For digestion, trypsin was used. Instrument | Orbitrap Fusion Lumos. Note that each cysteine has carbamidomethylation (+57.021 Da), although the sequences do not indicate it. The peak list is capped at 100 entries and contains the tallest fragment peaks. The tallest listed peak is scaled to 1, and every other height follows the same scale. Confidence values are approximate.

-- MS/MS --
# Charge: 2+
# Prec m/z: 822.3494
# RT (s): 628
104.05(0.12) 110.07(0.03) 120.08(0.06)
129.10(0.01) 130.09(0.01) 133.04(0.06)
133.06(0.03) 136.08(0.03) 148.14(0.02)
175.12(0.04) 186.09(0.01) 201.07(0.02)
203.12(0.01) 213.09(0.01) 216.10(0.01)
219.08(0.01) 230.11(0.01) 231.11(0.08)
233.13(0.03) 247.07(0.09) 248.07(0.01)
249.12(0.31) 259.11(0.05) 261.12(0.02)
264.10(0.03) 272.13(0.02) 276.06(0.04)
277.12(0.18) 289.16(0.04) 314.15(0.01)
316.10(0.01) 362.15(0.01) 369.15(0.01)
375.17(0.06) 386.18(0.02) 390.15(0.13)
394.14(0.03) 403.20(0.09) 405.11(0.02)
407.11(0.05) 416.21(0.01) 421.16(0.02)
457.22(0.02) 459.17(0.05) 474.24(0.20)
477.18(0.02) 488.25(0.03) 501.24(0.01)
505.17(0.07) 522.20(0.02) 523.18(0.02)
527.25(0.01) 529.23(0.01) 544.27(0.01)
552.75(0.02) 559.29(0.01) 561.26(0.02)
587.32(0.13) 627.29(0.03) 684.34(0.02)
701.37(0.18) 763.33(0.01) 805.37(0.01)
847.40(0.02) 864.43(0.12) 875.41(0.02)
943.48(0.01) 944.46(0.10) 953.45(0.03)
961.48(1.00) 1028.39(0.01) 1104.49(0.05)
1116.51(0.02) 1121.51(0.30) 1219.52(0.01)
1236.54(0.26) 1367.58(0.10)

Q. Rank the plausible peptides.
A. EFMDCPYNLANNR [0.99]

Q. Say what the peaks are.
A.
961.48 → y8
249.12 → a2
1121.51 → y9
1236.54 → y10
474.24 → y4
277.12 → b2
701.37 → y6
587.32 → y5
390.15 → b3-H2O
864.43 → y7
104.05 → M immonium
1367.58 → y11
944.46 → y8-NH3
247.07 → int. MD
403.20 → y3
505.17 → b4-H2O
133.04 → C(cam) immonium
120.08 → F immonium
375.17 → int. PYN
259.11 → b2-H2O
407.11 → int. MDC
1104.49 → y9-NH3
289.16 → y2
175.12 → y1
276.06 → int. DC
233.13 → int. PY-CO
394.14 → int. FMD
488.25 → int. PYNL
136.08 → Y immonium
684.34 → y6-NH3
272.13 → y2-NH3
261.12 → int. PY
386.18 → y3-NH3
523.18 → b4
561.26 → y9 2+
552.75 → y9-NH3 2+
421.16 → int. CPY
847.40 → y7-NH3
457.22 → y4-NH3
219.08 → int. MD-CO
1219.52 → y10-NH3
559.29 → int. PYNLA
248.07 → int. DC-CO

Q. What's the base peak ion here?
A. m/z: 961.48 | Ion: y8 | Description: the last 8 residues (PYNLANNR), charge 1+

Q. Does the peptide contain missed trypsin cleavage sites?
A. Missed cleavages: none.

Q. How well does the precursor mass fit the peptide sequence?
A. theoretical_mz=822.3507; error=-1.6 ppm.